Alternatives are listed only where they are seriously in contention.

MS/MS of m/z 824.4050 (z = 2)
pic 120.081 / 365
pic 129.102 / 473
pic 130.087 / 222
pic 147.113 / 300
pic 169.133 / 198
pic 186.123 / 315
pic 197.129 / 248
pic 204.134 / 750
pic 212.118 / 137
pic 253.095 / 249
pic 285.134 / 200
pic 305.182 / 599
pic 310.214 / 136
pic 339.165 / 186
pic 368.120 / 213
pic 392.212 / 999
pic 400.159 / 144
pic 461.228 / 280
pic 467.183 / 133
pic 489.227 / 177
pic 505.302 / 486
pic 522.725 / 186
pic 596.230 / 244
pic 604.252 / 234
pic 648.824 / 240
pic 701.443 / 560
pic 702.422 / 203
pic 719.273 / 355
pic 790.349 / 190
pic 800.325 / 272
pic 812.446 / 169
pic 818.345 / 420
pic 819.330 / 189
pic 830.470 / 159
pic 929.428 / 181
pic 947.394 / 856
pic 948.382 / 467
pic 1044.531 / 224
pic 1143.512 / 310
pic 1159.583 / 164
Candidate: FGFHDDVEPVLSTGK
Confidence: 99%
Molecular formula: C75H110N18O24; Protein: FeS assembly protein SufB (sufB, A0A0H2ZM29); Location: 18-32; Protein's organism: Streptococcus pneumoniae; Neutral mass: 1646.795 Da
Fragment matches: y1 147.113; y2 204.134; y3 305.182; y4 392.212; y5 505.302; y8 830.470; y11 1159.583; y12²⁺ 648.824; b4 489.227; b5 604.252; b6 719.273; b7 818.345; b8 947.394; b9²⁺ 522.725; b10 1143.512; y1-H2O 129.102; y1-NH3 130.087; y2-H2O 186.123; y8-H2O 812.446; a4 461.228; a7 790.349; PV-CO internal 169.133; PV internal 197.129; HD internal 253.095; FH internal 285.134; PVL internal 310.214; HDD internal 368.120; FHD internal 400.159; F immonium 120.081

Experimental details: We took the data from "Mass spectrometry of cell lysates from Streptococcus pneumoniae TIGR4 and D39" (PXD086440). The study's record names Streptococcus pneumoniae TIGR4 and Streptococcus pneumoniae D39. Sample conditions: strain: D39; genotype: wild type; material: cell lysate; extract: size-exclusion fractions 4-5, >10 kDa, SDS-PAGE band. Digest: trypsin. Data acquired on Q Exactive HF.